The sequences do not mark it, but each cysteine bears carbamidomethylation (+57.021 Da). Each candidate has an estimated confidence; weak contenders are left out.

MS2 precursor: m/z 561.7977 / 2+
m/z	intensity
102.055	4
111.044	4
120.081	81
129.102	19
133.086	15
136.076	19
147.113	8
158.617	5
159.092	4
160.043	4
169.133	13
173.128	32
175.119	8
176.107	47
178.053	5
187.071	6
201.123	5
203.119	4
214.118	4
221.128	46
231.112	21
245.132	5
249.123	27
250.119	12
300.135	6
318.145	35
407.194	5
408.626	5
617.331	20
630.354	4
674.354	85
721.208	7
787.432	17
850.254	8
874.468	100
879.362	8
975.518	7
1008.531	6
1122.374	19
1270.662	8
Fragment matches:
ion	m/z
y1	147.113
y3	407.194
y5	617.331
y6	674.354
y7	787.432
y8	874.468
y9	975.518
b2	249.123
y1-H2O	129.102
b2-H2O	231.112
b3-H2O	318.145
a2	221.128
int. SI-CO	173.128
int. SI	201.123
int. LM	245.132
E immonium	102.055
F immonium	120.081
Likeliest peptide: FTSIGPLMEK
Estimated probability: 99%
Modifications: none | Formula: C51H83N11O15S | Monoisotopic mass: 1121.5791 Da | Precursor error: +1.6 ppm | Explained intensity: 70% | Bonds covered: 7 of 9 | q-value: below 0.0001 | Species: Escherichia coli | Order taken from the database: P6-L7, M8-E9

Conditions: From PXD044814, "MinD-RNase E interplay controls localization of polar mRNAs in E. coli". Sample origin: Escherichia coli. The sample: strain: chi1488 (minicell-producing); material: minicells (cell poles); extract: anti-GFP pull-down of MS2-GFP-bound RNA, on-bead tryptic digest. The proteins were cleaved with trypsin. Acquisition instrument: Q Exactive Plus. Where isotope peaks gave a fragment's charge, it was converted to its singly charged m/z.